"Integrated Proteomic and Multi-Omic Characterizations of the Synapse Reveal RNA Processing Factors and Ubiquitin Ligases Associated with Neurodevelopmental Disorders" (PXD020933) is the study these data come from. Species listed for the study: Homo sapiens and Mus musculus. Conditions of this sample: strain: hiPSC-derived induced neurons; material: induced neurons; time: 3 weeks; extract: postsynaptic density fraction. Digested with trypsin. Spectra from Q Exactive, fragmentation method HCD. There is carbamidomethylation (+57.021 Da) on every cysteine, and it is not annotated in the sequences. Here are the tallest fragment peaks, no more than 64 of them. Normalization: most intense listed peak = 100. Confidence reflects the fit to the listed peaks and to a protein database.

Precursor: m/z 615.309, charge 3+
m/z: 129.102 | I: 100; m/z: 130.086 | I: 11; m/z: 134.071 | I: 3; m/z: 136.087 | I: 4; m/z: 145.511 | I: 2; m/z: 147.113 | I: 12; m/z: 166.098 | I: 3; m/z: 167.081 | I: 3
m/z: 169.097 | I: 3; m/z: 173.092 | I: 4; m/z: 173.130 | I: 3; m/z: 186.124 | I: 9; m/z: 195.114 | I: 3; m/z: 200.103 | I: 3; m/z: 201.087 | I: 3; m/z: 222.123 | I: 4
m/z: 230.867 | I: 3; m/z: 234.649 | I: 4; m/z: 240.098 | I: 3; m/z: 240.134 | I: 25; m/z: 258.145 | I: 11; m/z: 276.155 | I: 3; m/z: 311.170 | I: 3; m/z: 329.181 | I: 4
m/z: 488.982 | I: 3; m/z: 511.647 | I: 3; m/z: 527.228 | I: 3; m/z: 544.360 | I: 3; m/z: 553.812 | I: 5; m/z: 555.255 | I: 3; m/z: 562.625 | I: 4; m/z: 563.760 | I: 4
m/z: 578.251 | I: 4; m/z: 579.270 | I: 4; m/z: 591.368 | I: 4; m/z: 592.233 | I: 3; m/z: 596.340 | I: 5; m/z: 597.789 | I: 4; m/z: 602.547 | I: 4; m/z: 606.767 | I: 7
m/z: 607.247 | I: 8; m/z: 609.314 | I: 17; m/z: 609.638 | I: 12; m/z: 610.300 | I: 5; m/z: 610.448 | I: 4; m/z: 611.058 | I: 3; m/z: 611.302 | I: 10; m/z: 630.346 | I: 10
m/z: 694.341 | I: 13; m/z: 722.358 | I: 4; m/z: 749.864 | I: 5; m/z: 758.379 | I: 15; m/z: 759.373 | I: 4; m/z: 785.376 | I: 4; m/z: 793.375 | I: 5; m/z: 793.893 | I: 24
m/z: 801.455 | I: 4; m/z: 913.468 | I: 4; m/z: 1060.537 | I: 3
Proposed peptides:
#1 EKAQAEQEEQERLQK - near certain
Molecular formula: C75H126N24O30
Calculated mass: 1842.9072 Da
Cleavages seen: 7 of 14
Measured neutral mass: 1842.905 Da
Order taken from the database: E1-K2, A5-Q7, Q10-E11, R12-Q14
Fragment assignments:
m/z: 129.102 | I: 100 (y1-H2O); m/z: 130.086 | I: 11 (y1-NH3); m/z: 134.071 | I: 3 (?); m/z: 136.087 | I: 4 (?); m/z: 145.511 | I: 2 (?); m/z: 147.113 | I: 12 (y1); m/z: 166.098 | I: 3 (?); m/z: 167.081 | I: 3 (?)
m/z: 169.097 | I: 3 (?); m/z: 173.092 | I: 4 (?); m/z: 173.130 | I: 3 (?); m/z: 186.124 | I: 9 (?); m/z: 195.114 | I: 3 (?); m/z: 200.103 | I: 3 (?); m/z: 201.087 | I: 3 (?); m/z: 222.123 | I: 4 (?)
m/z: 230.867 | I: 3 (?); m/z: 234.649 | I: 4 (?); m/z: 240.098 | I: 3 (?); m/z: 240.134 | I: 25 (b2-H2O); m/z: 258.145 | I: 11 (b2); m/z: 276.155 | I: 3 (?); m/z: 311.170 | I: 3 (b3-H2O); m/z: 329.181 | I: 4 (b3)
m/z: 488.982 | I: 3 (?); m/z: 511.647 | I: 3 (?); m/z: 527.228 | I: 3 (?); m/z: 544.360 | I: 3 (y4); m/z: 553.812 | I: 5 (?); m/z: 555.255 | I: 3 (?); m/z: 562.625 | I: 4 (?); m/z: 563.760 | I: 4 (?)
m/z: 578.251 | I: 4 (?); m/z: 579.270 | I: 4 (?); m/z: 591.368 | I: 4 (?); m/z: 592.233 | I: 3 (?); m/z: 596.340 | I: 5 (?); m/z: 597.789 | I: 4 (?); m/z: 602.547 | I: 4 (?); m/z: 606.767 | I: 7 (?)
m/z: 607.247 | I: 8 (?); m/z: 609.314 | I: 17 (precursor-H2O^3+); m/z: 609.638 | I: 12 (precursor-NH3^3+); m/z: 610.300 | I: 5 (?); m/z: 610.448 | I: 4 (?); m/z: 611.058 | I: 3 (?); m/z: 611.302 | I: 10 (?); m/z: 630.346 | I: 10 (?)
m/z: 694.341 | I: 13 (y11^2+); m/z: 722.358 | I: 4 (?); m/z: 749.864 | I: 5 (y12-NH3^2+); m/z: 758.379 | I: 15 (y12^2+); m/z: 759.373 | I: 4 (?); m/z: 785.376 | I: 4 (b7); m/z: 793.375 | I: 5 (?); m/z: 793.893 | I: 24 (y13^2+)
m/z: 801.455 | I: 4 (y6); m/z: 913.468 | I: 4 (y7-NH3); m/z: 1060.537 | I: 3 (?)